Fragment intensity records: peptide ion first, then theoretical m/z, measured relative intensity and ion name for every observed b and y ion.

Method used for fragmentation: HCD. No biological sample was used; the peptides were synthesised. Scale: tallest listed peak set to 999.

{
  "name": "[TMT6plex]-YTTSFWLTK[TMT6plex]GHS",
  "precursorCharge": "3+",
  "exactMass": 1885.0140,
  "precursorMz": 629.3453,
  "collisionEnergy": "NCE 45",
  "peaks": [[243.109, 140, "y2+"], [300.130, 90, "y3+"], [393.234, 390, "b1+"], [436.264, 30, "y6++"], [494.281, 340, "b2+"], [595.329, 440, "b3+"], [657.388, 150, "y4+"], [682.361, 999, "b4+"], [758.436, 220, "y5+"], [829.429, 440, "b5+"], [871.520, 120, "y6+"], [1015.509, 100, "b6+"], [1057.599, 30, "y7+"]]
}

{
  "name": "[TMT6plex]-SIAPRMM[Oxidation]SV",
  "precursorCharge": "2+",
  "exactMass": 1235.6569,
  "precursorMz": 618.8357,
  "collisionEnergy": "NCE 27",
  "peaks": [[205.118, 333, "y2+"], [317.202, 703, "b1+"], [352.154, 148, "y3+"], [377.742, 629, "b5++"], [430.286, 518, "b2+"], [443.263, 111, "b6++"], [501.323, 999, "b3+"], [516.780, 444, "b7++"], [560.296, 629, "b8++"], [736.348, 444, "y6+"], [807.385, 407, "y7+"], [920.469, 370, "y8+"]]
}

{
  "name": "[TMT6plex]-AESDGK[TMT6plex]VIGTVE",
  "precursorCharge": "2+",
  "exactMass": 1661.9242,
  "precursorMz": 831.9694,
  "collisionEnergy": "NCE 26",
  "peaks": [[247.129, 20, "y2+"], [301.207, 80, "b1+"], [405.198, 10, "y4+"], [430.250, 130, "b2+"], [517.282, 20, "b3+"], [518.282, 40, "y5+"], [523.798, 60, "b6++"], [573.332, 240, "b7++"], [573.832, 80, "y9++"], [617.350, 20, "y6+"], [629.874, 659, "b8++"], [632.309, 490, "b4+"], [658.385, 170, "b9++"], [708.909, 509, "b10++"], [758.443, 999, "b11++"], [1031.630, 260, "y8+"], [1046.588, 20, "b6+"], [1145.657, 30, "b7+"], [1146.657, 20, "y9+"], [1233.689, 40, "y10+"]]
}

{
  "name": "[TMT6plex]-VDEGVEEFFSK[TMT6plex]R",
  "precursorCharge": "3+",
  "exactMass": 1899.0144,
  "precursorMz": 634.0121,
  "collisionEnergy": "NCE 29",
  "peaks": [[457.276, 999, "y5++"], [521.798, 999, "y6++"], [728.885, 999, "y10++"], [729.398, 500, "b5+"], [786.399, 500, "y11++"]]
}

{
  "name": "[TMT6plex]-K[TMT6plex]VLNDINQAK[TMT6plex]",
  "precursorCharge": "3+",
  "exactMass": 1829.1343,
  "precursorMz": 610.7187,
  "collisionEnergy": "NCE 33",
  "peaks": [[288.189, 10, "y3++"], [294.218, 40, "b1++"], [343.752, 70, "b2++"], [376.276, 130, "y1+"], [400.294, 110, "b3++"], [447.313, 200, "y2+"], [457.315, 60, "b4++"], [514.829, 999, "b5++"], [571.371, 260, "b6++"], [575.371, 130, "y3+"], [587.428, 10, "b1+"], [628.392, 230, "b7++"], [686.497, 10, "b2+"], [689.414, 260, "y4+"], [692.422, 140, "b8++"], [727.940, 60, "b9++"], [802.498, 150, "y5+"], [917.525, 30, "y6+"], [1028.651, 50, "b5+"], [1031.568, 30, "y7+"], [1141.734, 20, "b6+"], [1144.652, 20, "y8+"], [1243.721, 10, "y9+"], [1255.777, 20, "b7+"]]
}

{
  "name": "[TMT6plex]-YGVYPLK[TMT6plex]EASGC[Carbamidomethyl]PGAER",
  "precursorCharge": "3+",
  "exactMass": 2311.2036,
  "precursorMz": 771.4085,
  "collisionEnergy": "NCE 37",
  "peaks": [[175.119, 989, "y1+"], [304.162, 50, "y2+"], [375.199, 30, "y3+"], [393.234, 440, "b1+"], [432.220, 50, "y4+"], [450.255, 589, "b2+"], [529.273, 500, "y5+"], [549.323, 999, "b3+"], [640.394, 280, "b7++"], [695.851, 180, "y11++"], [704.916, 380, "b8++"], [712.387, 859, "b4+"], [740.434, 240, "b9++"], [746.325, 200, "y7+"], [752.393, 60, "y12++"], [783.950, 170, "b10++"], [800.919, 809, "y13++"], [809.440, 60, "b5+"], [812.461, 190, "b11++"], [833.357, 300, "y8+"], [882.451, 410, "y14++"], [892.476, 340, "b12++"], [904.394, 519, "y9+"], [922.524, 120, "b6+"], [931.985, 60, "y15++"], [960.496, 350, "y16++"], [969.513, 160, "b14++"], [1005.032, 70, "b15++"], [1033.437, 360, "y10+"], [1069.553, 230, "b16++"], [1390.695, 80, "y11+"], [1503.779, 40, "y12+"], [1600.831, 220, "y13+"], [1763.895, 60, "y14+"]]
}